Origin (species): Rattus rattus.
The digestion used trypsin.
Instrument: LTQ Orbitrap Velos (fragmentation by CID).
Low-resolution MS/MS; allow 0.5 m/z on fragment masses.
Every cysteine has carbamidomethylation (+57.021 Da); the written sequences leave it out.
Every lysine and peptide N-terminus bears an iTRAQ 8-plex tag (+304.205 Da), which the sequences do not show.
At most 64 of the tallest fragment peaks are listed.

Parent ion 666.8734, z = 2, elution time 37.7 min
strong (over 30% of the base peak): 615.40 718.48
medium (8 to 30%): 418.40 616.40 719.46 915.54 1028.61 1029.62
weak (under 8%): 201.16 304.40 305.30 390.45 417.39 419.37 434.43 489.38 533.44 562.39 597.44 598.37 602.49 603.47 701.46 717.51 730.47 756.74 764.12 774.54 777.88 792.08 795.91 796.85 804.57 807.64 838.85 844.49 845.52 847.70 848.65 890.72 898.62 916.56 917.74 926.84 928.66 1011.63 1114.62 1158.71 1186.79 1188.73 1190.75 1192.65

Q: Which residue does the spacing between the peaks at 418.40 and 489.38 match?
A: The distance between the peaks is 70.98, which fits the residue mass of alanine (A), 71.04.

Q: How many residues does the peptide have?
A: Length: 9 residues.

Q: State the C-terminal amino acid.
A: R, arginine.

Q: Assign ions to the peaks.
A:
y5: 615.40
y7: 844.49
y8: 915.54
b1: 418.40
b2: 489.38
b3: 603.47
b4: 718.48
b6: 916.56
b8: 1158.71
y5-H2O: 597.44
b1 isotope: 419.37
y5 isotope: 616.40
b4 isotope: 719.46
y7 isotope: 845.52
b6 isotope: 917.74

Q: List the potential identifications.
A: LANDPTIER (99%)

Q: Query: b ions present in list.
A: b1, b2, b3, b4, b6 and b8.